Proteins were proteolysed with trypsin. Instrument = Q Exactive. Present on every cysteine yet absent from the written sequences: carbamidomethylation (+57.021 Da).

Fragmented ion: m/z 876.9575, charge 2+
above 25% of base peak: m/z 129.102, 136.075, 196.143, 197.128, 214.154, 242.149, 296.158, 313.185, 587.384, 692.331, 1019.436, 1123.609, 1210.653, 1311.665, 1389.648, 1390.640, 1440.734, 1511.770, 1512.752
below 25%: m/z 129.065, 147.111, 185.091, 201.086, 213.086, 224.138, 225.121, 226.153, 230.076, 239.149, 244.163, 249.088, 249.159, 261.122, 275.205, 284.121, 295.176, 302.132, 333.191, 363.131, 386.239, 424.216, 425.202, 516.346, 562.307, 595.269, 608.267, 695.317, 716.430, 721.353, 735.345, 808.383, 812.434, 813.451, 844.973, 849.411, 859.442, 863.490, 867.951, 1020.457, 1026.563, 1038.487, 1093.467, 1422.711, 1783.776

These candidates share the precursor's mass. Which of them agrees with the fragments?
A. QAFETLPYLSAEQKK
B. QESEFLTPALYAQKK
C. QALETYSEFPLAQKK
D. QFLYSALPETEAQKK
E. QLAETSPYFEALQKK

The answer is E, QLAETSPYFEALQKK. Matching b and y ions: 2 for A, 2 for B, 6 for C, 2 for D and 14 for E.

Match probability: 99%
Ions assigned:
  129.102 y1-H2O
  136.075 imm. Y
  147.111 y1
  185.091 internal SP
  201.086 internal AE
  214.154 a2
  224.138 b2-H2O
  225.121 b2-NH3
  242.149 b2
  261.122 internal PY
  275.205 y2
  284.121 internal AET-H2O
  295.176 b3-H2O
  296.158 b3-NH3
  302.132 internal AET
  313.185 b3
  386.239 y3-NH3
  424.216 b4-H2O
  425.202 b4-NH3
  516.346 y4
  562.307 y9 2+
  587.384 y5
  608.267 internal PYFEA
  716.430 y6
  721.353 internal PYFEAL
  863.490 y7
  867.951 parent-H2O 2+
  1020.457 b9-NH3
  1026.563 y8
  1123.609 y9
  1210.653 y10
  1311.665 y11
  1422.711 y12-H2O
  1440.734 y12
  1511.770 y13